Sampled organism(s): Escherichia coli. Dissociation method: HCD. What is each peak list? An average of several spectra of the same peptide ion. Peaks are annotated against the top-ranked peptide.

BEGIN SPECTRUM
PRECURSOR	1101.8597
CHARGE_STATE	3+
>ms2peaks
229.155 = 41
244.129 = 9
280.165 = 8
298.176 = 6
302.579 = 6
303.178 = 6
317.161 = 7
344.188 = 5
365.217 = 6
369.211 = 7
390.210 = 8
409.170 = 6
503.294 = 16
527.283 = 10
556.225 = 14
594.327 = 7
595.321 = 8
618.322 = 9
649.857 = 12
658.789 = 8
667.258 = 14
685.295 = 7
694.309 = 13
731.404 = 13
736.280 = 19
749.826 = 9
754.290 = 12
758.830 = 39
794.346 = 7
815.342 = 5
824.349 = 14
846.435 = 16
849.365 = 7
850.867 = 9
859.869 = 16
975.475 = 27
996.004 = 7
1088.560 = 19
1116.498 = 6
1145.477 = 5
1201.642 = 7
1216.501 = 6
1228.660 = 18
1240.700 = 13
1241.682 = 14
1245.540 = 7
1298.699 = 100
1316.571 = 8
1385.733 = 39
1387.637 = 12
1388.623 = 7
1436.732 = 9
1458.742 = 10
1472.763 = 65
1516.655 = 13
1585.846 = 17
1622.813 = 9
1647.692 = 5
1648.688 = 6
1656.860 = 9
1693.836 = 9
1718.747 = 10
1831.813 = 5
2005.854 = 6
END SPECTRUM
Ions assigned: [(244.13, "int. SGV"), (280.17, "int. SPL-H2O"), (298.18, "int. SPL"), (303.18, "y3"), (390.21, "y4"), (503.29, "y5"), (618.32, "y6"), (649.86, "y12++"), (658.79, "b14++"), (694.31, "b15++"), (731.40, "y7"), (749.83, "b16-H2O++"), (758.83, "b16++"), (815.34, "b17-H2O++"), (824.35, "b17++"), (846.44, "y8"), (850.87, "b18-H2O++"), (859.87, "b18++"), (975.48, "y9"), (1088.56, "y10"), (1116.50, "b12"), (1201.64, "y11"), (1245.54, "b13"), (1298.70, "y12"), (1316.57, "b14"), (1385.73, "y13"), (1472.76, "y14"), (1516.66, "b16"), (1585.85, "y15"), (1647.69, "b17"), (1648.69, "b17 isotope"), (1831.81, "b19")]
Rank 1: GSGVASGEDRAEEAAEMAISSPLLEDIDLSGAR
Est. probability: 0.99
Modifications: none
Molecular formula: C135H223N39O55S
Cleavages seen: 19 of 32
Protein match: Cell division protein FtsZ (ftsZ, P0A9A6)
Location: 226-258
Order not fixed by the main ion series: G1-E12, G31-R33